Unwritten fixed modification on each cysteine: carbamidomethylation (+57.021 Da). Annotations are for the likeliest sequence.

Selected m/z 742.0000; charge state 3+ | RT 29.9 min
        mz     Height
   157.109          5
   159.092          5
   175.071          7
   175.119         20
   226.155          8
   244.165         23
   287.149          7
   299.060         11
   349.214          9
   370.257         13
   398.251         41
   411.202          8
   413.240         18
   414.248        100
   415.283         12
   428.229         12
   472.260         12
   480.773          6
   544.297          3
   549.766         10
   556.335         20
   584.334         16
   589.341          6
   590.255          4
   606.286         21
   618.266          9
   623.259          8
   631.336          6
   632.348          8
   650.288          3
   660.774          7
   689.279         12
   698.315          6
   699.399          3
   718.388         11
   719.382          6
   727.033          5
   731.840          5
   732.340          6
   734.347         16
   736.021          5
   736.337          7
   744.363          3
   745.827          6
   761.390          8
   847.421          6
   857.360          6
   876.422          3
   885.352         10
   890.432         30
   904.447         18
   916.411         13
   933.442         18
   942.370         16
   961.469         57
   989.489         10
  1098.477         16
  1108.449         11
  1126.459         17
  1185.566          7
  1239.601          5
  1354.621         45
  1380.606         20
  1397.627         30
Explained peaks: 175.119 [y1 +R], 606.286 [y6], 734.347 [y7 +Q], 847.421 [y8 +L], 904.447 [y9 +G], 961.469 [y10 +G], 549.766 [y11 2+ +H], 1185.566 [y12 +S], 885.352 [b6], 942.370 [b7 +G], 1126.459 [b9 +PS], 660.774 [b11 2+ +HG], 689.279 [b12 2+ +G], 745.827 [b13 2+ +L], 157.109 [y1-H2O], 287.149 [b2-NH3], 1108.449 [b9-H2O], 623.259 [b10-H2O 2+], 857.360 [a6]
Peptide call: FRYECEGPSHGGLQGASSER
Chance of being right: 0.99
Mods: only the fixed ones
Mass error: +0.8 ppm
Bond coverage: 10 of 19
From protein: RHD domain-containing protein (DPMN_026816, A0A9D4LVX5)
Position in protein: 59-78
Species: Dreissena polymorpha
Observed mass: 2222.978 Da
Residues whose order the peaks leave open: F1-E6, G15-E19

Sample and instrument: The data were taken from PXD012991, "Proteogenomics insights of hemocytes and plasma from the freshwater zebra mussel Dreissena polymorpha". The sample material stems from Dreissena polymorpha. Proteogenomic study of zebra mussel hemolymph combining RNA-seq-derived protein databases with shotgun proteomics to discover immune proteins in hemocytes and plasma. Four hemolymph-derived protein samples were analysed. Cleaved with trypsin. Instrument | Q Exactive.